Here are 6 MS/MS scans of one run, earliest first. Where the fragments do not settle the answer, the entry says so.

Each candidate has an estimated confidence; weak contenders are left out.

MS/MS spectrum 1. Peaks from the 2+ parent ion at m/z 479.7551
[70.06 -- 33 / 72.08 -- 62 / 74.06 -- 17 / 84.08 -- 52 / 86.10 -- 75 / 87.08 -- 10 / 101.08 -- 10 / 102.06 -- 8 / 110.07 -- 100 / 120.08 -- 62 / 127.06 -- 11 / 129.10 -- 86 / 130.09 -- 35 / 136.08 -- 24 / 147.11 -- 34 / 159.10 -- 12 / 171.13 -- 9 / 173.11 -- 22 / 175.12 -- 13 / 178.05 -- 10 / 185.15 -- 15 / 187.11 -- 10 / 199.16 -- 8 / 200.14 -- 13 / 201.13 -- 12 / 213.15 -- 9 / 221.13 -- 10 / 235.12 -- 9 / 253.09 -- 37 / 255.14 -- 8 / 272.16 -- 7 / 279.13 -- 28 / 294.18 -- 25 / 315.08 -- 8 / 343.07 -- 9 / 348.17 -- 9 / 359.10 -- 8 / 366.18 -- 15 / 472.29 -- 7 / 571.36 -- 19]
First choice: HDIIGEFK (very likely, 95%)
Calculated monoisotopic mass: 957.4920 Da; Explained intensity: 51%; Bond coverage: 4 of 7; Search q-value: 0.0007; Order taken from the database: H1-D2, I4-E6
Annotation:
ion	m/z
y1	147.11
y2	294.18
b2	253.09
b3	366.18
y1-H2O	129.10
y1-NH3	130.09
b3-H2O	348.17
immonium L/I	86.10
immonium E	102.06
immonium H	110.07
immonium F	120.08

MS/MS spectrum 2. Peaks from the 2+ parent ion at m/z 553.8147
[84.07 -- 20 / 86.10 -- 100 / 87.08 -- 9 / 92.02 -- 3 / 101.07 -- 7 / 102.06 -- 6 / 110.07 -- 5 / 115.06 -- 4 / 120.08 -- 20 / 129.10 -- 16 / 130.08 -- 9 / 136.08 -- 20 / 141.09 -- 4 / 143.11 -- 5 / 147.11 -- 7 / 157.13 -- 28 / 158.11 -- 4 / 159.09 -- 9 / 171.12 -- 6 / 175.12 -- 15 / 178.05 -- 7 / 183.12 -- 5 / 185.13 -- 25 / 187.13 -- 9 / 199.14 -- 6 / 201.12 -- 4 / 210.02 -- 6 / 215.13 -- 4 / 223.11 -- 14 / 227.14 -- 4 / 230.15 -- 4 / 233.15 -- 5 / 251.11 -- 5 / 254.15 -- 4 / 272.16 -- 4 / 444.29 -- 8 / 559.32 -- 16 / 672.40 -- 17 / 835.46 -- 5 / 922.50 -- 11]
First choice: no peptide assigned

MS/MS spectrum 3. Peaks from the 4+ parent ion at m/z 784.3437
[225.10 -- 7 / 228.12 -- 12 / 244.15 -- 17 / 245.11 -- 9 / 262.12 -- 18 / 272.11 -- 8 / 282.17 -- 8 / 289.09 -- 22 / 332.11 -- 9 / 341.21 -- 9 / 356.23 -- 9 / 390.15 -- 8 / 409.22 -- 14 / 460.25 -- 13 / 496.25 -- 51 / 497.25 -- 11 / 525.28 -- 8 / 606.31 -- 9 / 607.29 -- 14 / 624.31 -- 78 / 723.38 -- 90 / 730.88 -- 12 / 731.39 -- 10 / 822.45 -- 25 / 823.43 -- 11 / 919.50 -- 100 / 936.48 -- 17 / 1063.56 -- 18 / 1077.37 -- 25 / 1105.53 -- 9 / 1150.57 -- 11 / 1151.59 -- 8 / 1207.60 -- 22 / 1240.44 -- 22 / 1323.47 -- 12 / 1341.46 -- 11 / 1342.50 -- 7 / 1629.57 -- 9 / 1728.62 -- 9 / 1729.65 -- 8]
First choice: SDEYNSHDEYTC[+57.0215]QVAQGSGSPVVQSFSR (near certain, 99%)
Calculated monoisotopic mass: 3133.3319 Da; Explained intensity: 74%; Bond coverage: 14 of 27; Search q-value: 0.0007; Order taken from the database: S1-E3, Y4-E9, T11-Q13, A15-Q16, G19-S20, F26-R28
Annotation:
ion	m/z
y3	409.22
y4	496.25
y5	624.31
y6	723.38
y7	822.45
y8	919.50
y8 2+	460.25
y10	1063.56
y11	1150.57
y12	1207.60
b3	332.11
b9	1077.37
b10	1240.44
b13	1629.57
b14	1728.62
y5-H2O	606.31
y5-NH3	607.29
b11-H2O	1323.47
int(SH)	225.10
int(C[+57.0215]Q)	289.09
int(TC[+57.0215]Q)	390.15

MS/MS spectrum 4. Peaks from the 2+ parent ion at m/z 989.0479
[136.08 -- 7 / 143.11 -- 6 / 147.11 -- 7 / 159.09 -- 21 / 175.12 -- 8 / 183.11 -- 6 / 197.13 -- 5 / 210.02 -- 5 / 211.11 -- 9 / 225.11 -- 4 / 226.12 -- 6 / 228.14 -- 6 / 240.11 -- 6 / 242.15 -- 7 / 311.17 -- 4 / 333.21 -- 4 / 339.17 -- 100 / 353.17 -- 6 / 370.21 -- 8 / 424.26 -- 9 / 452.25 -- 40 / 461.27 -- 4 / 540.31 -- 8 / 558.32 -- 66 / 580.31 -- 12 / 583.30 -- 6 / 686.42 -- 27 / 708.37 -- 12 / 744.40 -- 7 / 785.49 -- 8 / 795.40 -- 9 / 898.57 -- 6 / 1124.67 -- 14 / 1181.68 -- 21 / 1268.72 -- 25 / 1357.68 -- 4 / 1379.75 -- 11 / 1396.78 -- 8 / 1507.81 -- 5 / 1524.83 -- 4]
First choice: QVQLQQPGAELVKPGASVK (very likely, 90%)
Calculated monoisotopic mass: 1976.1055 Da; Explained intensity: 59%; Bond coverage: 6 of 18; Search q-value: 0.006; Order taken from the database: Q1-E10, L11-V12, G15-A16, S17-V18
Annotation:
ion	m/z
y1	147.11
y3	333.21
y5	461.27
y6	558.32
y7	686.42
y9	898.57
y6-H2O	540.31
b2-NH3	211.11
b3-NH3	339.17
b4-NH3	452.25
b5-NH3	580.31
b6-NH3	708.37
int(QP)	226.12
int(QL)	242.15
int(QLQ)	370.21

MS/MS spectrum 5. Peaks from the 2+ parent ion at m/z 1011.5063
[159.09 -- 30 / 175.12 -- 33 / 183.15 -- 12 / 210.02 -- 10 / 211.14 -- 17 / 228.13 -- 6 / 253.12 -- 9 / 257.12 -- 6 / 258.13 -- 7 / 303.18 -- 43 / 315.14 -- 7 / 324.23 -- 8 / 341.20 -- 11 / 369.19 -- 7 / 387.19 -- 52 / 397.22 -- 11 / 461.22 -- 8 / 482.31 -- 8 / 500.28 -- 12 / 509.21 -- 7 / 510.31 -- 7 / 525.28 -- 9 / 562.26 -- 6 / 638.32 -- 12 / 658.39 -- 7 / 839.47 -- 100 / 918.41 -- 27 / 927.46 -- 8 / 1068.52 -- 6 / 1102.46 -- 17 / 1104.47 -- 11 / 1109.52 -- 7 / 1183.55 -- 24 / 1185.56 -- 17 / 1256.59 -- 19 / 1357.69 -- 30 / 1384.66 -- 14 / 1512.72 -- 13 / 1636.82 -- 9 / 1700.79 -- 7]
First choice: LPLWQQAC[+57.0215]ADPNKIPDR (near certain, 99%)
Calculated monoisotopic mass: 2021.0153 Da; Explained intensity: 63%; Bond coverage: 11 of 16; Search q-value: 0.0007; Order taken from the database: L1-P2, C8-A9, P11-K13, P15-D16
Annotation:
ion	m/z
y1	175.12
y3	387.19
y4	500.28
y7	839.47
y10	1185.56
y11	1256.59
y12	1384.66
y13	1512.72
b2	211.14
b3	324.23
b4	510.31
b9	1068.52
b10	1183.55
y3-H2O	369.19
a2	183.15
a4	482.31
int(QQ)	257.12
int(WQ)	315.14
int(PLW)	397.22
int(PLWQ)	525.28
immonium W	159.09

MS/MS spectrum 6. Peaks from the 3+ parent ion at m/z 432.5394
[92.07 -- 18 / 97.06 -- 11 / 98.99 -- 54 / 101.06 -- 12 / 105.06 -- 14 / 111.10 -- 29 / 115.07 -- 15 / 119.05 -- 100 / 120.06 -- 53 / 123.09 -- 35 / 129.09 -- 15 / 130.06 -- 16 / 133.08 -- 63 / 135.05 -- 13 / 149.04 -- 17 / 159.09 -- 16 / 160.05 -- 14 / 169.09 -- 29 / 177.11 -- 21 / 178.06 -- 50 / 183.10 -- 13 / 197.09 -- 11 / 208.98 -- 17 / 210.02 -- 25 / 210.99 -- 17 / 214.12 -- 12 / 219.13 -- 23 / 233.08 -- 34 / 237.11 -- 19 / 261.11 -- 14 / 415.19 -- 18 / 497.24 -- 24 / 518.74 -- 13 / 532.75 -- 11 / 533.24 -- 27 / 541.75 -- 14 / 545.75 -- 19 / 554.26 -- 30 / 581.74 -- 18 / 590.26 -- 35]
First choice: unidentified

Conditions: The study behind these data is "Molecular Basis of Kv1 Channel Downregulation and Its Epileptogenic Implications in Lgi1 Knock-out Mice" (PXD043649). The sample was taken from Mus musculus. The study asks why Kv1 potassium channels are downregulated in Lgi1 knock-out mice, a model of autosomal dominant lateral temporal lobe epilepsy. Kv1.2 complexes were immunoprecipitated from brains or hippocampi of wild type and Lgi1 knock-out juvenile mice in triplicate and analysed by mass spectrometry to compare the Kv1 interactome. The proteins were cleaved with trypsin. Instrument for these spectra: Q Exactive.